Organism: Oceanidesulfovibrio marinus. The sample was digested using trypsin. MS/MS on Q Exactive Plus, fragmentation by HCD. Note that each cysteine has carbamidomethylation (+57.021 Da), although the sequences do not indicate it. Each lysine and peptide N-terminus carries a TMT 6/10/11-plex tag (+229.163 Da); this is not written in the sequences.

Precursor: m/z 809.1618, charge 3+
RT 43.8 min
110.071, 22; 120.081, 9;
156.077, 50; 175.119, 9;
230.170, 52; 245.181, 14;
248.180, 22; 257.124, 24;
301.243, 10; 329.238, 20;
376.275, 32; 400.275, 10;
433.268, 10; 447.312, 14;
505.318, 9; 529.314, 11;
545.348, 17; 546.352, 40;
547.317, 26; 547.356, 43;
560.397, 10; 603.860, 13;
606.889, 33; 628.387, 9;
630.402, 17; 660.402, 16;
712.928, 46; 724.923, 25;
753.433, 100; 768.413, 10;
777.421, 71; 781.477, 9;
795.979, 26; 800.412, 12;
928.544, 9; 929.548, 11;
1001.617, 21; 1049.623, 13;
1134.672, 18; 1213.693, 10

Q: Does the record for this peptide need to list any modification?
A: The answer is no.

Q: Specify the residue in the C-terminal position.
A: K (lysine).

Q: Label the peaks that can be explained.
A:
230.170  intact tag
301.243  a1
329.238  b1
376.275  y1
400.275  b2
447.312  y2
529.314  b3
560.397  y3
606.889  b8++
628.387  b4
712.928  b10++
795.979  b12-H2O++
1001.617  y7
1213.693  y9

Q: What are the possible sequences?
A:
  VAEVAGVKPDALQEIAK (confidence 99%)

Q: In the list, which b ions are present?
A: b1, b2, b3, b4, b8 and b10.